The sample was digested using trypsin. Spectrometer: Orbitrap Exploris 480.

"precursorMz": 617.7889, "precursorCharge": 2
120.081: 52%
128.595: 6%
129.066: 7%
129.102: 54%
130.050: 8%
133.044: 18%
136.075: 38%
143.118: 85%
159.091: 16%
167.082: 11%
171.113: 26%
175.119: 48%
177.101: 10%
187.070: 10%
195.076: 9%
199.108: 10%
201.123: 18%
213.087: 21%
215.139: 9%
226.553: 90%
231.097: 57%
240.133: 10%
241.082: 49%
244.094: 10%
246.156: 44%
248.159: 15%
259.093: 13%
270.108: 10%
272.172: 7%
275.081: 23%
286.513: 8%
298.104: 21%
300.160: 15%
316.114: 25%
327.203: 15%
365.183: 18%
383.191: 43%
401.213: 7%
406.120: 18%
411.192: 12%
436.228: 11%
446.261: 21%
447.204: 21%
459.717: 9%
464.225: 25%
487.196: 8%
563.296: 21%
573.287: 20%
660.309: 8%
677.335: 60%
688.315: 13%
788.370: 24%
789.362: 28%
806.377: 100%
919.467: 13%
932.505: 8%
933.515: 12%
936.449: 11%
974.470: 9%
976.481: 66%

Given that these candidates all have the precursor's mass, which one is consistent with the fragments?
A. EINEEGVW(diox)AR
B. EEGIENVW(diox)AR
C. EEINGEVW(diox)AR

B, peptide EEGIENVW(diox)AR.

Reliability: probable
Peak annotations: 175.12 -> y1 +R; 246.16 -> y2 +A; 464.23 -> y3 +W(diox); 563.30 -> y4 +V; 677.34 -> y5 +N; 806.38 -> y6 +E; 919.47 -> y7 +I; 976.48 -> y8 +G; 259.09 -> b2 +EE; 316.11 -> b3 +G; 660.31 -> y5-NH3; 788.37 -> y6-H2O; 241.08 -> b2-H2O; 298.10 -> b3-H2O; 411.19 -> b4-H2O; 231.10 -> a2; 143.12 -> int(GI-CO); 171.11 -> int(GI); 187.07 -> int(EG); 244.09 -> int(EN); 159.09 -> W immonium